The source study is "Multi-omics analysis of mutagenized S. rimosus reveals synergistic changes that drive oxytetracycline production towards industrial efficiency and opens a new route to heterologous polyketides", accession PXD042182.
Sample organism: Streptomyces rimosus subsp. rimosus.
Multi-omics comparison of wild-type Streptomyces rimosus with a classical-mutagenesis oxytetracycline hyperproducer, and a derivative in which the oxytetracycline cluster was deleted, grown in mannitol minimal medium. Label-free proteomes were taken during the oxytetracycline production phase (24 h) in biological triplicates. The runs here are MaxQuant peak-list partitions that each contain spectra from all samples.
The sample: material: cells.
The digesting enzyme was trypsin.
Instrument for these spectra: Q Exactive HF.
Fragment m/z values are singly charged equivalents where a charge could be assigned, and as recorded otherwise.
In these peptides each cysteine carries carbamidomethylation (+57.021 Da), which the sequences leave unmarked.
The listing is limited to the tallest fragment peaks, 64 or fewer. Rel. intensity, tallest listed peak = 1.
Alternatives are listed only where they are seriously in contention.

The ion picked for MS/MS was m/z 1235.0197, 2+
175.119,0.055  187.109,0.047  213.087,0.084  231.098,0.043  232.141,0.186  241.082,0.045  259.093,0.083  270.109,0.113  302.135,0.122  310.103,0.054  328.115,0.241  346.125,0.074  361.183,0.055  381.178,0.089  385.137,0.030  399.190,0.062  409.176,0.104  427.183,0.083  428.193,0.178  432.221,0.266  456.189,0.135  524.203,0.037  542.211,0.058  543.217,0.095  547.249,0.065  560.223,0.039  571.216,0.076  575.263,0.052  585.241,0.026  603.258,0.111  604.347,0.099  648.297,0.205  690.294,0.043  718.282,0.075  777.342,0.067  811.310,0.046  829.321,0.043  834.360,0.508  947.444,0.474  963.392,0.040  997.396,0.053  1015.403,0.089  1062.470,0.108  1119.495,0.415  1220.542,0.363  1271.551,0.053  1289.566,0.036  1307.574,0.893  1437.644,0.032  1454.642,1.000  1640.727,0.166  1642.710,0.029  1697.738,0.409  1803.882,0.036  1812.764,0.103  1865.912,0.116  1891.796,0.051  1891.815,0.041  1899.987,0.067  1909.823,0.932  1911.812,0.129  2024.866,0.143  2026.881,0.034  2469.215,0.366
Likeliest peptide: EESVDPDGWFSTGDIGETDAEGR
Posterior probability: 99%
Calculated monoisotopic mass: 2468.0252 Da
Precursor error: -0.1 ppm
Bond coverage: 21 of 22
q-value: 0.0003
Source protein: Long-chain-fatty-acid--CoA ligase (lcfB1, A0ABY3YSN3)
Protein positions: 401-423
Species: Streptomyces rimosus
Precursor neutral mass: 2468.025 Da
Order taken from the database: none
Peak labels:
175.119,0.055(y1)  187.109,0.047(int SV)  213.087,0.084(int DP)  231.098,0.043(a2)  232.141,0.186(y2)  241.082,0.045(b2-H2O)  259.093,0.083(b2)  270.109,0.113(int PDG)  302.135,0.122(int SVD)  310.103,0.054(none)  328.115,0.241(b3-H2O)  346.125,0.074(b3)  361.183,0.055(y3)  381.178,0.089(none)  385.137,0.030(int DPDG)  399.190,0.062(int SVDP)  409.176,0.104(none)  427.183,0.083(b4-H2O)  428.193,0.178(none)  432.221,0.266(y4)  456.189,0.135(int PDGW)  524.203,0.037(none)  542.211,0.058(b5-H2O)  543.217,0.095(none)  547.249,0.065(y5)  560.223,0.039(b5)  571.216,0.076(none)  575.263,0.052(none)  585.241,0.026(none)  603.258,0.111(int PDGWF)  604.347,0.099(none)  648.297,0.205(y6)  690.294,0.043(int PDGWFS)  718.282,0.075(none)  777.342,0.067(y7)  811.310,0.046(b8-H2O)  829.321,0.043(b8)  834.360,0.508(y8)  947.444,0.474(y9)  963.392,0.040(none)  997.396,0.053(b9-H2O)  1015.403,0.089(b9)  1062.470,0.108(y10)  1119.495,0.415(y11)  1220.542,0.363(y12)  1271.551,0.053(none)  1289.566,0.036(y13-H2O)  1307.574,0.893(y13)  1437.644,0.032(none)  1454.642,1.000(y14)  1640.727,0.166(y15)  1642.710,0.029(none)  1697.738,0.409(y16)  1803.882,0.036(none)  1812.764,0.103(y17)  1865.912,0.116(none)  1891.796,0.051(none)  1891.815,0.041(y18-H2O)  1899.987,0.067(none)  1909.823,0.932(y18)  1911.812,0.129(none)  2024.866,0.143(y19)  2026.881,0.034(none)  2469.215,0.366(none)